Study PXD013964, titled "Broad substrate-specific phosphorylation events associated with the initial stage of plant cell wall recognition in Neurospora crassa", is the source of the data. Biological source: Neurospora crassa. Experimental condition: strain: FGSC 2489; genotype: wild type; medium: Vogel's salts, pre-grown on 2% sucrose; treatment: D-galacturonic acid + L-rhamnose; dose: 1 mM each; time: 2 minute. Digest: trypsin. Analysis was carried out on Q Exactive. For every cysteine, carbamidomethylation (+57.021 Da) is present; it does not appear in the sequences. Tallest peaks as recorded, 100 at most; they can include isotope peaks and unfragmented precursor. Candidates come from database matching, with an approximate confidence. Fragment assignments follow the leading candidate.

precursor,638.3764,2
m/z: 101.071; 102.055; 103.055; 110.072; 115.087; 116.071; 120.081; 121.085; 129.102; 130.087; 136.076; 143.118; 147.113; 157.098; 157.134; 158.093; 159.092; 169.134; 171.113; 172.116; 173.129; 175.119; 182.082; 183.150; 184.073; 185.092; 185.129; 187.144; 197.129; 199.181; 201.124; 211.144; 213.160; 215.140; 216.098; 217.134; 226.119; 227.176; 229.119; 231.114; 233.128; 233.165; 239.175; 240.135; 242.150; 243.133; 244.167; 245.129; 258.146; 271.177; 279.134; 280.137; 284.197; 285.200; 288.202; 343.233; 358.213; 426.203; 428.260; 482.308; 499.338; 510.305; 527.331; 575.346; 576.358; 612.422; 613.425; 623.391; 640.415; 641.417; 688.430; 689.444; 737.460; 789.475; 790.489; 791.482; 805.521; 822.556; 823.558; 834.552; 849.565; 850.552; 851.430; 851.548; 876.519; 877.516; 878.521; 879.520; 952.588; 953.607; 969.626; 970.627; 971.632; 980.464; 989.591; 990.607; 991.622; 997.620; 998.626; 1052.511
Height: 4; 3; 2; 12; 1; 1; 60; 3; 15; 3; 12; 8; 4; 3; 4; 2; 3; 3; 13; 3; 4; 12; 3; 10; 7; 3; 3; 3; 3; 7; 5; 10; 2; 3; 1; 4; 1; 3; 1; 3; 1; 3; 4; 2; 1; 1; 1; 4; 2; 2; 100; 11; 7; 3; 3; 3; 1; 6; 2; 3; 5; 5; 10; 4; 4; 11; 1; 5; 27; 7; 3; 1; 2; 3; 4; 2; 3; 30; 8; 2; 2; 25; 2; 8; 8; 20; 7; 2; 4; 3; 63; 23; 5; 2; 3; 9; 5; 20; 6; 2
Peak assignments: 182.082 is y1, 279.134 is y2, 426.203 is y3, 428.260 is b4, 527.331 is b5, 640.415 is b6, 850.552 is b8, 997.620 is b9, 510.305 is b5-NH3, 623.391 is b6-NH3, 499.338 is a5, 612.422 is a6, 822.556 is a8, 969.626 is a9, 143.118 is internal AV-CO, 171.113 is internal AV, 173.129 is internal VT-CO, 183.150 is internal LP-CO, 201.124 is internal VT, 211.144 is internal LP, 213.160 is internal VL, 217.134 is internal FP-CO, 245.129 is internal FP, 284.197 is internal AVL, 358.213 is internal PLF, 120.081 is imm. F, 136.076 is imm. Y, 121.085 is imm. F M+1, 172.116 is internal AV M+1, 280.137 is y2 M+1, 285.200 is internal AVL M+1, 613.425 is a6 M+1, 641.417 is b6 M+1, 823.558 is a8 M+1, 851.548 is b8 M+1, 970.627 is a9 M+1, 971.632 is a9 M+2, 998.626 is b9 M+1
Putative IDs:
1) RVTAVLPLFPY (0.99)
Modifications: none
Molecular formula: C63H98N14O14
Monoisotopic mass: 1274.7387 Da
Mass error: -0.3 ppm
Explained intensity: 69%
Cleavages seen: 6 of 10
From protein: ribose-phosphate diphosphokinase (NCU01786, Q1K4Q8)
Protein's organism: Neurospora crassa
Termini: one end was not made by the enzyme